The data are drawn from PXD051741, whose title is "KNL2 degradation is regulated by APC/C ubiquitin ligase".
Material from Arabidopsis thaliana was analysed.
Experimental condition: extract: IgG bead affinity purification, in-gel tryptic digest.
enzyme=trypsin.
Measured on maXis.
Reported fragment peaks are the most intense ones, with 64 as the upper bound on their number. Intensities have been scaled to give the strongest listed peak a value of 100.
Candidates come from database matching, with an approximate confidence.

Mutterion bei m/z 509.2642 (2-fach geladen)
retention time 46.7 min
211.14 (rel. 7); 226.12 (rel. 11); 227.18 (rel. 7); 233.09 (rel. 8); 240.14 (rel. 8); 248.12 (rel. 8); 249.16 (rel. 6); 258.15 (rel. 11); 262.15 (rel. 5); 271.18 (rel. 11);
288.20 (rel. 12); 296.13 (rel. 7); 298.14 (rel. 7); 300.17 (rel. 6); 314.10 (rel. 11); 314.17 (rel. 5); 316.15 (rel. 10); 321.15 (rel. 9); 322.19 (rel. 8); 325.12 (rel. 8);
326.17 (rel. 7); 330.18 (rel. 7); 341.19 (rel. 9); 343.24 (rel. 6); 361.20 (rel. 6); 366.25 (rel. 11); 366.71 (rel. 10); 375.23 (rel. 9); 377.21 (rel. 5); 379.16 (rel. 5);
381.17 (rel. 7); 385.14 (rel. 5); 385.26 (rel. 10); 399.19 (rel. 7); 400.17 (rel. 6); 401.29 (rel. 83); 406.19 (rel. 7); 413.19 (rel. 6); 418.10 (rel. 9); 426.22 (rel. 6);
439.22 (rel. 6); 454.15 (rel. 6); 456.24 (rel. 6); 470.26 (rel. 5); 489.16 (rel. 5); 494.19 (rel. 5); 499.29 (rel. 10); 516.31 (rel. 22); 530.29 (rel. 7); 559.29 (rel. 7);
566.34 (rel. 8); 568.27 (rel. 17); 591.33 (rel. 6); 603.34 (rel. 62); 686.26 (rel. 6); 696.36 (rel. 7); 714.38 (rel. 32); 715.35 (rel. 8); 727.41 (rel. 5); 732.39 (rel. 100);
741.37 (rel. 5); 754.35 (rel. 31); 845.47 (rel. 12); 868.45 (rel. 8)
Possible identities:
1) DGLESDLLR (very high, 99%)
Modifications: none
Chemical formula: C42H72N12O17
Bonds covered: 6 of 8
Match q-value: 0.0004
Observed mass: 1016.514 Da
Fragment assignments:
211.14 (rel. 7) <?>; 226.12 (rel. 11) <?>; 227.18 (rel. 7) <internal LL>; 233.09 (rel. 8) <?>; 240.14 (rel. 8) <?>; 248.12 (rel. 8) <?>; 249.16 (rel. 6) <?>; 258.15 (rel. 11) <a3>; 262.15 (rel. 5) <?>; 271.18 (rel. 11) <y2-NH3>;
288.20 (rel. 12) <y2>; 296.13 (rel. 7) <?>; 298.14 (rel. 7) <internal SDL-H2O>; 300.17 (rel. 6) <?>; 314.10 (rel. 11) <?>; 314.17 (rel. 5) <?>; 316.15 (rel. 10) <internal SDL>; 321.15 (rel. 9) <?>; 322.19 (rel. 8) <?>; 325.12 (rel. 8) <?>;
326.17 (rel. 7) <?>; 330.18 (rel. 7) <?>; 341.19 (rel. 9) <?>; 343.24 (rel. 6) <?>; 361.20 (rel. 6) <?>; 366.25 (rel. 11) <?>; 366.71 (rel. 10) <?>; 375.23 (rel. 9) <?>; 377.21 (rel. 5) <?>; 379.16 (rel. 5) <?>;
381.17 (rel. 7) <?>; 385.14 (rel. 5) <?>; 385.26 (rel. 10) <?>; 399.19 (rel. 7) <?>; 400.17 (rel. 6) <?>; 401.29 (rel. 83) <y3>; 406.19 (rel. 7) <?>; 413.19 (rel. 6) <?>; 418.10 (rel. 9) <?>; 426.22 (rel. 6) <?>;
439.22 (rel. 6) <?>; 454.15 (rel. 6) <?>; 456.24 (rel. 6) <?>; 470.26 (rel. 5) <?>; 489.16 (rel. 5) <?>; 494.19 (rel. 5) <?>; 499.29 (rel. 10) <y4-NH3>; 516.31 (rel. 22) <y4>; 530.29 (rel. 7) <?>; 559.29 (rel. 7) <?>;
566.34 (rel. 8) <?>; 568.27 (rel. 17) <?>; 591.33 (rel. 6) <?>; 603.34 (rel. 62) <y5>; 686.26 (rel. 6) <?>; 696.36 (rel. 7) <?>; 714.38 (rel. 32) <y6-H2O>; 715.35 (rel. 8) <?>; 727.41 (rel. 5) <?>; 732.39 (rel. 100) <y6>;
741.37 (rel. 5) <?>; 754.35 (rel. 31) <?>; 845.47 (rel. 12) <y7>; 868.45 (rel. 8) <?>